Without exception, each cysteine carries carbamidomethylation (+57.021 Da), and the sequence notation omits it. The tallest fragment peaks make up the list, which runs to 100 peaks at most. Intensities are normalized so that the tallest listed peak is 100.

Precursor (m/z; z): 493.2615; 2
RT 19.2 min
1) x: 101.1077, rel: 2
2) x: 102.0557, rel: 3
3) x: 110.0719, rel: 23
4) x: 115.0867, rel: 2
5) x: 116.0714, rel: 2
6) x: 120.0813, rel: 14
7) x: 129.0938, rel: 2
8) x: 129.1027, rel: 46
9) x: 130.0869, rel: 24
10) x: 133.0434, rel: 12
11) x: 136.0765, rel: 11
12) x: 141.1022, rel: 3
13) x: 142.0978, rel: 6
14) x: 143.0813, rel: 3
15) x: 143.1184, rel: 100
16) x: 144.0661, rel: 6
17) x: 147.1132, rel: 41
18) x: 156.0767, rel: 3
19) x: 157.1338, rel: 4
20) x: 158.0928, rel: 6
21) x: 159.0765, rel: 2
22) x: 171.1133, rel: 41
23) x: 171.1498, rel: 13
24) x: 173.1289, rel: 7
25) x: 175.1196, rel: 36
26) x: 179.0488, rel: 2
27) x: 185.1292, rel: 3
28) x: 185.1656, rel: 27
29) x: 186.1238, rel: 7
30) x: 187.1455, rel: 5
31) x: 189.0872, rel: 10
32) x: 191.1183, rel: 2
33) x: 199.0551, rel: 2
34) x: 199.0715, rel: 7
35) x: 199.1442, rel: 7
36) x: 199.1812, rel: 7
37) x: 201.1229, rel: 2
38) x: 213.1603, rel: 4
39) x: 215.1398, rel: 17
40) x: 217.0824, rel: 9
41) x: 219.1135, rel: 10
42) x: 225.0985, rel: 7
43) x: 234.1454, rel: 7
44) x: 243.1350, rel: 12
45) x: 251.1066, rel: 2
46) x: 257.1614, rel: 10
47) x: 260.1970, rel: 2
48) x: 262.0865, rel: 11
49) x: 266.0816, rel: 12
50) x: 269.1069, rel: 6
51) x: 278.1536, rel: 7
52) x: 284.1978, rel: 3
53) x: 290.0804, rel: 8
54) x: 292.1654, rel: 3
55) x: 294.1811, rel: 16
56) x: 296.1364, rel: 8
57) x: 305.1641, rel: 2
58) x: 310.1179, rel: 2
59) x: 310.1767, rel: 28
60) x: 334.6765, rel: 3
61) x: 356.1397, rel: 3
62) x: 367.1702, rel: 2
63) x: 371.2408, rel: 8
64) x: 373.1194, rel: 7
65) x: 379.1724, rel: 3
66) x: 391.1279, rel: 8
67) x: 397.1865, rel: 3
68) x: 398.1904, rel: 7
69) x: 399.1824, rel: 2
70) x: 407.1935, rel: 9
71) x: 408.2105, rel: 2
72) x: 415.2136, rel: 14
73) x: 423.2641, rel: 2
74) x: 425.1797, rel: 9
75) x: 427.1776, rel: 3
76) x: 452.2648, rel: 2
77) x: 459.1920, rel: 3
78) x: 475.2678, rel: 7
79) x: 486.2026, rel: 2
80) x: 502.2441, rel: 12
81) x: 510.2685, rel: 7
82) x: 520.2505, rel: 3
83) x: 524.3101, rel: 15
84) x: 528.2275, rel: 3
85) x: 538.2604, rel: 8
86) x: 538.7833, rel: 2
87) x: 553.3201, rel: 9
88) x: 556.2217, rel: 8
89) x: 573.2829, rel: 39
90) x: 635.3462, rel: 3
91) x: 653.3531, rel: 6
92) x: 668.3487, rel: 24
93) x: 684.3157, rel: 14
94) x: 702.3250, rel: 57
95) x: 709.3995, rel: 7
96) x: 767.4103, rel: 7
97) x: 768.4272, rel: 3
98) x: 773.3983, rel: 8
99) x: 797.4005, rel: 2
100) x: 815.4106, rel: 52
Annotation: 147.1132: y1 +K | 278.1536: y2 +M | 415.2136: y3 +H | 502.2441: y4 +S | 573.2829: y5 +A | 702.3250: y6 +E | 815.4106: y7 +I | 408.2105: y7 2+ | 171.1133: b2 +AV | 284.1978: b3 +I | 129.1027: y1-H2O | 130.0869: y1-NH3 | 398.1904: y3-NH3 | 684.3157: y6-H2O | 797.4005: y7-H2O | 143.1184: a2 | 159.0765: AS internal | 185.1656: VI-CO internal | 213.1603: VI internal | 215.1398: IE-CO internal | 225.0985: SH internal | 243.1350: IE internal | 269.1069: HM internal | 296.1364: ASH internal | 356.1397: SHM internal | 425.1797: EASH internal | 427.1776: ASHM internal | 101.1077: Imm-K | 102.0557: Imm-E | 110.0719: Imm-H
Possible sequences: {"AVIEASHMK": "99%"}
Calculated monoisotopic mass: 984.5063 Da | Error: +2.2 ppm | Backbone bonds with an ion: 7 of 8 | Source protein: YdhK family protein (PV946_15010, A0AAP4DJ53) | Observed mass: 984.508 Da | Stretches of unproven order: A1-V2

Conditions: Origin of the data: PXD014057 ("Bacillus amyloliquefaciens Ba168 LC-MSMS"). The sample comes from Bacillus amyloliquefaciens. Sample conditions: strain: Ba168 (CGMCC 6462); material: culture supernatant proteins; medium: inorganic nitrogen medium (glucose, ammonium sulfate); time: 72 h; extract: ammonium sulfate precipitate, tryptic digest. The digestion used trypsin. Instrument for these spectra: Q Exactive.